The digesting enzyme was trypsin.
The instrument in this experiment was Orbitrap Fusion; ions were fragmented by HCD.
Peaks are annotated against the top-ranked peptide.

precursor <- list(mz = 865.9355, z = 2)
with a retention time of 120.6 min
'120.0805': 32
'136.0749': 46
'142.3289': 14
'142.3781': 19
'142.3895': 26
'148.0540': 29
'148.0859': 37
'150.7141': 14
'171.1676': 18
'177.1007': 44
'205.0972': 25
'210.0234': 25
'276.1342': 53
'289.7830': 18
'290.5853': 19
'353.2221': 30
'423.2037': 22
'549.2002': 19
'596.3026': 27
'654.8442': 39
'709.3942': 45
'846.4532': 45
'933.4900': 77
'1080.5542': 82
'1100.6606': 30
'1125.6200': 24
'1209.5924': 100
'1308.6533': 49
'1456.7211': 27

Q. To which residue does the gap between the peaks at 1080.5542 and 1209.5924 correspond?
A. Subtraction gives 129.0382, which matches the residue mass of glutamate (E) (129.0426).

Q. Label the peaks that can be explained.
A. imm(F) = 120.0805 | a2 = 177.1007 | b2 = 205.0972 | b3 = 276.1342 | y3 = 353.2221 | b4 = 423.2037 | y5 = 596.3026 | y11 2+ = 654.8442 | y6 = 709.3942 | y7 = 846.4532 | y8 = 933.4900 | y9 = 1080.5542 | y10 = 1209.5924 | y11 = 1308.6533

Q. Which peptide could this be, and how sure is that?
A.
- GFAFVEFSHLQDATR(+6.02) | confident